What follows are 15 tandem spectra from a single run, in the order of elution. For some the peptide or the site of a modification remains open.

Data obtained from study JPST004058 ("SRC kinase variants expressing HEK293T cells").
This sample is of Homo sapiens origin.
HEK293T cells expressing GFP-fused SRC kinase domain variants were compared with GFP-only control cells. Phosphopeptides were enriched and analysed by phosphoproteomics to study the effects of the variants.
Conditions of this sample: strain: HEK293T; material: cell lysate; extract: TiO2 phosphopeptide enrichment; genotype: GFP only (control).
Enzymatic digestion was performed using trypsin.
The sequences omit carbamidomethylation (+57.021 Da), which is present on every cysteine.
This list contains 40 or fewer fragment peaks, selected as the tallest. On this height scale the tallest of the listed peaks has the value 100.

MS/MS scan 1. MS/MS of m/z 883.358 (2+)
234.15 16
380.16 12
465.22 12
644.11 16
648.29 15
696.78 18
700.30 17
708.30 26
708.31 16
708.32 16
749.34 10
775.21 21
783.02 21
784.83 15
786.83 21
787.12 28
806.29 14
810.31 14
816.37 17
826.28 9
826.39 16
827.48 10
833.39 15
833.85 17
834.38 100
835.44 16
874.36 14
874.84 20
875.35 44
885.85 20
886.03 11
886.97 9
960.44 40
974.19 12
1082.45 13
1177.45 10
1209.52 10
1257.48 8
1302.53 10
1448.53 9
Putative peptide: HGGVNSSS[Phospho]PNTGNQDSK - 55%; else HGGVNS[Phospho]SSPNTGNQDSK - 30%; else HGGVNSS[Phospho]SPNTGNQDSK - 5%
Source protein: Alpha-tubulin N-acetyltransferase 1 (ATAT1, Q5SQI0) | Location: 339-355 | Taxon: Homo sapiens
Labelled peaks (top candidate):
* 234.15 = y2
* 648.29 = y6
* 749.34 = y7
* 960.44 = y9
* 465.22 = b5
* 806.29 = b8
* 810.31 = b16(2+)
* 708.30 = b8-H3PO4
* 834.38 = p-H3PO4(2+)
* 874.36 = p-H2O(2+)
* 874.84 = p-NH3(2+)

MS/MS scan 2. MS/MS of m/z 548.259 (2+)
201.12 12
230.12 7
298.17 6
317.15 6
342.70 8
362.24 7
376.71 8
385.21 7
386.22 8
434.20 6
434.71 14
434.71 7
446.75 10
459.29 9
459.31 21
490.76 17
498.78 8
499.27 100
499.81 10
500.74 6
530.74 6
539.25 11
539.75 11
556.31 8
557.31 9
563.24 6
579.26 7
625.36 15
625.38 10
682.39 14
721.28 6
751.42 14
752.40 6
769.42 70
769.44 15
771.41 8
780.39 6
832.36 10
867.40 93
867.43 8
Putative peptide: DISGPS[Phospho]PSKK - 98%
Source protein: Methylthioribulose-1-phosphate dehydratase (APIP, Q96GX9) | Location: 82-91 | Taxon: Homo sapiens
Labelled peaks:
* 362.24 = y3
* 459.29 = y4
* 867.40 = y8
* 434.20 = y8(2+)
* 625.36 = y6-H3PO4
* 682.39 = y7-H3PO4
* 769.42 = y8-H3PO4
* 385.21 = y8-H3PO4(2+)
* 201.12 = a2
* 499.27 = p-H3PO4(2+)
* 539.25 = p-H2O(2+)
* 539.75 = p-NH3(2+)

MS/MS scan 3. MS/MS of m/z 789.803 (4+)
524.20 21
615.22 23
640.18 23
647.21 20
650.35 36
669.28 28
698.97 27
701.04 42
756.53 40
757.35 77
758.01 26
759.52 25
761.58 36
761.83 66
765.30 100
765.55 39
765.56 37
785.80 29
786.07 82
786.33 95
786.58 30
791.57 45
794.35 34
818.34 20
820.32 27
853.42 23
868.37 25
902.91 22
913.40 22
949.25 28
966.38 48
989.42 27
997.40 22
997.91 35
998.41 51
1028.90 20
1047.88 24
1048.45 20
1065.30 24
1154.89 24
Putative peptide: HNQGDS[Phospho]DDDVEETHPM[Oxidation]DGNDSDYDPKK - 60%
Labelled peaks:
* 650.35 = y5
* 868.37 = y15(2+)
* 997.40 = y17(2+)
* 949.25 = b8
* 765.30 = p-H3PO4(4+)
* 765.55 = p-H3PO4(4+) M+1
* 765.56 = p-H3PO4(4+) M+1
* 997.91 = y17(2+) M+1
* 998.41 = y17(2+) M+2

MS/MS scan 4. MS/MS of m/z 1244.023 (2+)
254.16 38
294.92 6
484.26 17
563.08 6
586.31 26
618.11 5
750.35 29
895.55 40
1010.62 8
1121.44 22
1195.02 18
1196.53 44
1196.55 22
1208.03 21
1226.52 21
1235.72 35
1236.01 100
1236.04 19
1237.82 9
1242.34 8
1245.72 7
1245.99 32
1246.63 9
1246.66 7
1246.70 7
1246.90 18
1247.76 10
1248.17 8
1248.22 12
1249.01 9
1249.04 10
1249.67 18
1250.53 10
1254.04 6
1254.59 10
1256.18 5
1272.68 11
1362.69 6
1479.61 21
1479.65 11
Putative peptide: RPTET[Phospho]NPVTSNSDEECNETVK - 30%; else RPTETNPVTS[Phospho]NSDEECNETVK - 25%; else RPTETNPVTSNS[Phospho]DEECNETVK - 15%; else RPTETNPVT[Phospho]SNSDEECNETVK - 15%
Source protein: Transcriptional regulator ATRX (ATRX, P46100) | Location: 666-686 | Taxon: Homo sapiens
Labelled peaks (top candidate):
* 750.35 = y6
* 254.16 = b2
* 484.26 = b4
* 1479.61 = b13
* 1121.44 = b19(2+)
* 1195.02 = p-H3PO4(2+)

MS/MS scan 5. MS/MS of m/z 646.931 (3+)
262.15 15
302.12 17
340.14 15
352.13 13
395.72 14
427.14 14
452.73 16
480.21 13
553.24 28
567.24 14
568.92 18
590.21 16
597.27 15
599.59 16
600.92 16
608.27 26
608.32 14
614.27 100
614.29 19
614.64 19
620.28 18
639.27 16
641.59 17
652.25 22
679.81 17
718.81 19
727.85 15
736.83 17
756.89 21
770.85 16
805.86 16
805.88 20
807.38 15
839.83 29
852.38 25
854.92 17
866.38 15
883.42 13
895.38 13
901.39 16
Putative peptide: HYS[Phospho]DHWEDERLESR - 65%; else HYSDHWEDERLES[Phospho]R - 20%
Source protein: Histone-lysine N-methyltransferase SETD2 (SETD2, Q9BYW2) | Location: 1096-1109 | Taxon: Homo sapiens
Labelled peaks (top candidate):
* 262.15 = y2
* 452.73 = y7(2+)
* 770.85 = y12-H3PO4(2+)
* 852.38 = y13-H3PO4(2+)
* 614.27 = p-H3PO4(3+)

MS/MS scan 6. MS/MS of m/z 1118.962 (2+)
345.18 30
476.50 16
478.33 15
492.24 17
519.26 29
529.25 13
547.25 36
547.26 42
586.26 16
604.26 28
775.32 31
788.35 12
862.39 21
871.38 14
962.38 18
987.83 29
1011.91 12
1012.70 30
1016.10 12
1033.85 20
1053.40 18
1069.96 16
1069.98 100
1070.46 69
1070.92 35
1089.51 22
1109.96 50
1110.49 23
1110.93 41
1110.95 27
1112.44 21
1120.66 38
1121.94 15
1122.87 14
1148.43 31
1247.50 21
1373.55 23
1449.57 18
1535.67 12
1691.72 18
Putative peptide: TGGPAYGPSSDVSTAS[Phospho]ETESEK - 40%; else TGGPAYGPSSDVSTASETES[Phospho]EK - 30%; else TGGPAYGPSSDVSTASET[Phospho]ESEK - 15%
Source protein: RNA-binding protein FXR2 (FXR2, P51116) | Location: 438-459 | Taxon: Homo sapiens
Labelled peaks (top candidate):
* 492.24 = y4
* 1148.43 = y10
* 1247.50 = y11
* 1449.57 = y13
* 547.25 = b6
* 604.26 = b7
* 788.35 = b9
* 345.18 = y3-H2O
* 862.39 = y8-H3PO4
* 1535.67 = y15-H3PO4
* 529.25 = b6-H2O
* 586.26 = b7-H2O
* 1069.98 = p-H3PO4(2+)
* 1109.96 = p-H2O(2+)

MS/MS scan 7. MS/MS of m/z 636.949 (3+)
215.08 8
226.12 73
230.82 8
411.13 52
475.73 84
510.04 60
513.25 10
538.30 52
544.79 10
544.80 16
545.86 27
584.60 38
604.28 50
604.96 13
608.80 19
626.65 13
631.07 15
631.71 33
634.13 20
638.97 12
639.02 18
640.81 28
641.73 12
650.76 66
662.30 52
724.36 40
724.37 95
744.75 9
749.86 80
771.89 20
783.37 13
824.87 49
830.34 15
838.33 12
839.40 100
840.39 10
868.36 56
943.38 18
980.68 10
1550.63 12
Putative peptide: SRSTS[Phospho]DLDKDDASYLR - 45%; else S[Phospho]RSTSDLDKDDASYLR - 20%; else SRS[Phospho]TSDLDKDDASYLR - 15%; else SRST[Phospho]SDLDKDDASYLR - 5%
Source protein: Centrosomal protein of 192 kDa (CEP192, Q8TEP8) | Location: 563-578 | Taxon: Homo sapiens
Labelled peaks (top candidate):
* 538.30 = y4
* 724.36 = y6
* 839.40 = y7
* 650.76 = b11(2+)
* 475.73 = y8-NH3(2+)
* 604.28 = p-H3PO4(3+)

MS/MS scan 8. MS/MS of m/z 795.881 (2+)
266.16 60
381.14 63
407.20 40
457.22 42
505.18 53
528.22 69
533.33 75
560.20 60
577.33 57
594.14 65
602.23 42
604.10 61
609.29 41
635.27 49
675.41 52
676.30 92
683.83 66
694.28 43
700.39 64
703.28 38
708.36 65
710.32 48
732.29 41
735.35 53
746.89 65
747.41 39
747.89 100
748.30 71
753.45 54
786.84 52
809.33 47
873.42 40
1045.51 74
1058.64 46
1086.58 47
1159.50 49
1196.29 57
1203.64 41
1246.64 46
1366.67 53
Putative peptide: SHLS[Phospho]PEQGTGIISGK - 85%
Source protein: Zinc finger and BTB domain-containing protein 8A (ZBTB8A, Q96BR9) | Location: 164-178 | Taxon: Homo sapiens
Labelled peaks:
* 675.41 = y7
* 1086.58 = y11
* 1366.67 = y13
* 683.83 = y13(2+)
* 505.18 = b4
* 602.23 = b5
* 407.20 = b4-H3PO4
* 746.89 = p-H3PO4(2+)

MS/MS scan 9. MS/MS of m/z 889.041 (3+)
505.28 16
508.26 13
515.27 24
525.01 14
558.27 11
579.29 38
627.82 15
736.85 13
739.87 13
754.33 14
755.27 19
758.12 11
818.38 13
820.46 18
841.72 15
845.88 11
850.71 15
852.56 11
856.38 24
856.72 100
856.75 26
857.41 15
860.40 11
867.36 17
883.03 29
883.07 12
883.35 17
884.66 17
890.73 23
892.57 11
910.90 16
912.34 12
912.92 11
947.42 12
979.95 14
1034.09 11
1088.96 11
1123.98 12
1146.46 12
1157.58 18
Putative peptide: KVEEDLKADEPSS[Phospho]EES[Phospho]DLEIDK - 30%; else KVEEDLKADEPS[Phospho]SEES[Phospho]DLEIDK - 20%; else KVEEDLKADEPS[Phospho]S[Phospho]EESDLEIDK - 10%
Labelled peaks (top candidate):
* 912.34 = y15(2+)
* 1157.58 = b10
* 579.29 = b10(2+)
* 627.82 = b11(2+)
* 1146.46 = y19-NH3(2+)
* 856.38 = p-H3PO4(3+)
* 883.03 = p-H2O(3+)
* 883.35 = p-NH3(3+)

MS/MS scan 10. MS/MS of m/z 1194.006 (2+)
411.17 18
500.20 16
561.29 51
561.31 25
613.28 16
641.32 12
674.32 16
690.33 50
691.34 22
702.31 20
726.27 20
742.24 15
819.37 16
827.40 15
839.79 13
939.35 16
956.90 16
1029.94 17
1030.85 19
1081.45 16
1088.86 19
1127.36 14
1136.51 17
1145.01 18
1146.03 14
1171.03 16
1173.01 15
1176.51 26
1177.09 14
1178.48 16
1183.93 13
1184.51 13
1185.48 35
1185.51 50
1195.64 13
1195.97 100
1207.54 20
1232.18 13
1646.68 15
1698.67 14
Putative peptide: VEMDNLDNAQTS[Phospho]GIEEPSETK - 65%; else VEMDNLDNAQT[Phospho]SGIEEPSETK - 25%
Source protein: Remodeling and spacing factor 1 (RSF1, Q96T23) | Location: 678-698 | Taxon: Homo sapiens
Labelled peaks (top candidate):
* 561.29 = y5
* 690.33 = y6
* 819.37 = y7
* 702.31 = b6
* 674.32 = a6
* 1145.01 = p-H3PO4(2+)
* 1185.48 = p-NH3(2+)

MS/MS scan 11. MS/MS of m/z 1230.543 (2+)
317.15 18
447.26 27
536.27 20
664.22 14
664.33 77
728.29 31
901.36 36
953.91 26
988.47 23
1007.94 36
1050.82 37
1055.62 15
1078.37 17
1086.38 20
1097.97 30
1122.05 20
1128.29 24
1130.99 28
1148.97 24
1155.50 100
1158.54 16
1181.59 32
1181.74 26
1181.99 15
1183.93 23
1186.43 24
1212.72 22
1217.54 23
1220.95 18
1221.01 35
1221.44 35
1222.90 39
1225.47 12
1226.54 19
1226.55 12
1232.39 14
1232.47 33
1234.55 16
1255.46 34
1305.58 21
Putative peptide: SLFTSQPSGEAEAPQTTDS[Phospho]PTTK - 35%; else SLFTSQPSGEAEAPQTTDSPT[Phospho]TK - 10%; else SLFTSQPSGEAEAPQTTDSPTT[Phospho]K - 10%
Labelled peaks (top candidate):
* 728.29 = y6
* 1155.50 = y10
* 1226.54 = y11
* 536.27 = b5
* 664.33 = b6
* 1234.55 = b12
* 1305.58 = b13
* 953.91 = y18-H2O(2+)
* 1217.54 = b12-NH3

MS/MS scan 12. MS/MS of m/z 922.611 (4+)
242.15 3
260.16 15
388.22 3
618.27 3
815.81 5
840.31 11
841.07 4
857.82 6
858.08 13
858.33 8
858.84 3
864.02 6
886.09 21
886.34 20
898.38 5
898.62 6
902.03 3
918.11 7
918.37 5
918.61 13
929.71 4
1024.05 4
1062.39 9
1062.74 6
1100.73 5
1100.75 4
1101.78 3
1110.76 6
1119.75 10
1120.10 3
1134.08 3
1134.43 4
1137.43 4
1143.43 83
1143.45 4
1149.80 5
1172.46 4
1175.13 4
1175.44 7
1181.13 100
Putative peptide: T[Phospho]RDDGDEEGLLTHSEEELEHS[Phospho]QDTDADDGALQ - 10%; else T[Phospho]RDDGDEEGLLTHS[Phospho]EEELEHSQDTDADDGALQ - 10%; else TRDDGDEEGLLTHS[Phospho]EEELEHS[Phospho]QDTDADDGALQ - 10%; else T[Phospho]RDDGDEEGLLTHSEEELEHSQDT[Phospho]DADDGALQ - 5%
Labelled peaks (top candidate):
* 260.16 = y2
* 388.22 = y4
* 618.27 = y6
* 1024.05 = b26(3+)
* 1062.39 = b27(3+)
* 1100.73 = b28(3+)
* 1119.75 = b29(3+)
* 1143.43 = b30(3+)
* 1181.13 = b31(3+)
* 918.11 = p-H2O(4+)

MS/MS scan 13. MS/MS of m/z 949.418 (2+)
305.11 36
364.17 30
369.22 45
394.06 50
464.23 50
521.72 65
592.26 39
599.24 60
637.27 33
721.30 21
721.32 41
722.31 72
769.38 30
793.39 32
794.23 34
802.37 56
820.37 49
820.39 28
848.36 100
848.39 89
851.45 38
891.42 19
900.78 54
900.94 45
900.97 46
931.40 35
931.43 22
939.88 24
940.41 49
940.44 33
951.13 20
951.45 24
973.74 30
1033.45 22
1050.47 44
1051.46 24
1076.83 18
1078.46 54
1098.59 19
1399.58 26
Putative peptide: SFEVEEVETPNST[Phospho]PPR - 60%; else SFEVEEVETPNS[Phospho]TPPR - 30%
Source protein: Septin-9 (SEPTIN9, Q9UHD8) | Location: 30-45 | Taxon: Homo sapiens
Labelled peaks (top candidate):
* 369.22 = y3
* 637.27 = y5
* 848.36 = y7
* 1078.46 = y9
* 592.26 = b5
* 721.30 = b6
* 820.37 = b7
* 1050.47 = b9
* 851.45 = y8-H3PO4
* 802.37 = b7-H2O
* 931.40 = b8-H2O
* 940.41 = p-H2O(2+)

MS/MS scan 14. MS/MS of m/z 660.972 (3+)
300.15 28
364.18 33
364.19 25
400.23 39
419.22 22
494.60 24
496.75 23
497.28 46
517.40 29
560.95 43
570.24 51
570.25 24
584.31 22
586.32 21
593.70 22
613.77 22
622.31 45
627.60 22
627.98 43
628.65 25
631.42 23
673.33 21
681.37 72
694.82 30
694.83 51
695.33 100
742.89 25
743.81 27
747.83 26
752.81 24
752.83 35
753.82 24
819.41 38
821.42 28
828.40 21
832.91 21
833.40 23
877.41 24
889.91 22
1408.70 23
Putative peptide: ISYIPDEEVSS[Phospho]PSPPQR - 65%; else ISYIPDEEVS[Phospho]SPSPPQR - 25%
Source protein: Insulin-like growth factor 2 mRNA-binding protein 2 (IGF2BP2, Q9Y6M1) | Location: 152-168 | Taxon: Homo sapiens
Labelled peaks (top candidate):
* 400.23 = y3
* 497.28 = y4
* 584.31 = y5
* 681.37 = y6
* 752.81 = y13(2+)
* 364.18 = b3
* 743.81 = y13-H2O(2+)

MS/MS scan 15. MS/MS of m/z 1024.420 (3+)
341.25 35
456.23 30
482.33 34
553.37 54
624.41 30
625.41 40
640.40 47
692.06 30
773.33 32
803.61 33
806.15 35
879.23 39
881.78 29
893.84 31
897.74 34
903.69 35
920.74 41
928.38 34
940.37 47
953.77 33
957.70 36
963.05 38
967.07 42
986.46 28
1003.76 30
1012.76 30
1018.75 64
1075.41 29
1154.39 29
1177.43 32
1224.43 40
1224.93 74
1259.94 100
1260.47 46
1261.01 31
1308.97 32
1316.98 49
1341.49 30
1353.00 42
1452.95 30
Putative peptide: none found